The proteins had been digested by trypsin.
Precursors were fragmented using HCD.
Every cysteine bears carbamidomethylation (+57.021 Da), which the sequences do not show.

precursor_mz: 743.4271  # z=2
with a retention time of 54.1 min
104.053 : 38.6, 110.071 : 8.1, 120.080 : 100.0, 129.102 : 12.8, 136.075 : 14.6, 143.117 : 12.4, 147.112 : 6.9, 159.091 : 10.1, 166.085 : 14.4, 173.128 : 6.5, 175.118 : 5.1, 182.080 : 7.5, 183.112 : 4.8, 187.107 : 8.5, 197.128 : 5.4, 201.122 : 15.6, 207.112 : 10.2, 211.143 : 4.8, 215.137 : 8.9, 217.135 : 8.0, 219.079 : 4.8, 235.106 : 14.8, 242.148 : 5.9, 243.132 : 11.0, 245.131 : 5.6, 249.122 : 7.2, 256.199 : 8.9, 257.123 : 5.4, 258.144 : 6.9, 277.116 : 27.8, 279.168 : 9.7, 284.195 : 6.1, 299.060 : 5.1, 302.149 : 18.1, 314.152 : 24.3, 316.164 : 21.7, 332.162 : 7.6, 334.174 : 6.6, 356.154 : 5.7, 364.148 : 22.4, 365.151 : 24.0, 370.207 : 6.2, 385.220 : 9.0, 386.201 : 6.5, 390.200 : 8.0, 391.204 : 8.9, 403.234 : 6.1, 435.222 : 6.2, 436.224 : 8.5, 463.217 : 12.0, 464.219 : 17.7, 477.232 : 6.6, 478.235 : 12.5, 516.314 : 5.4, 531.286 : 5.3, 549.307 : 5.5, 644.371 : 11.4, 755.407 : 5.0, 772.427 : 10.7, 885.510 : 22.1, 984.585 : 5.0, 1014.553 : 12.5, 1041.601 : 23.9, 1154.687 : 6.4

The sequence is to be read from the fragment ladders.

In neutral form, the 2+ precursor at m/z 743.4271 has a mass of 1484.840 Da.

y ladder, read from the C-terminal end, beginning with water plus a proton (19.018):
y1 147.112: +128.094 = K
y? 516.314: +369.202 = a gap, left open
y? 644.371: +128.057 = Q
y? 772.427: +128.056 = Q
y? 885.510: +113.083 = L/I
y? 984.585: +99.075 = V
y? 1041.601: +57.016 = G
y? 1154.687: +113.086 = L/I
Interval from the last y ion to the full peptide (MH+): 331.16 = a gap, left open

b series, N-terminal end first, starting from the mass of a proton (1.007):
b2 201.122: +200.115 = a gap consistent with L/I + S, or T + V
b3 332.162: +131.040 = M

Combined: (200.115 Da)MLGVLQQ(369.202 Da)K. These steps give only the mass of each gap. L = Leu or Ile.

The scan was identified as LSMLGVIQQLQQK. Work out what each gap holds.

The gap of 200.115 is LS, calculated 200.116.
The gap of 369.202 is LQQ, calculated 369.201.
Whole peptide: calculated 1484.838 Da, measured 1484.840.

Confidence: secure, 99%
Peak assignments:
- 104.053: imm M
- 129.102: y1-H2O
- 147.112: y1
- 173.128: a2
- 183.112: b2-H2O
- 201.122: b2
- 258.144: y2-NH3
- 314.152: b3-H2O
- 332.162: b3
- 370.207: internal IQQ
- 385.220: y3-H2O
- 386.201: y3-NH3
- 516.314: y4
- 644.371: y5
- 755.407: y6-NH3
- 772.427: y6
- 885.510: y7
- 984.585: y8
- 1041.601: y9
- 1154.687: y10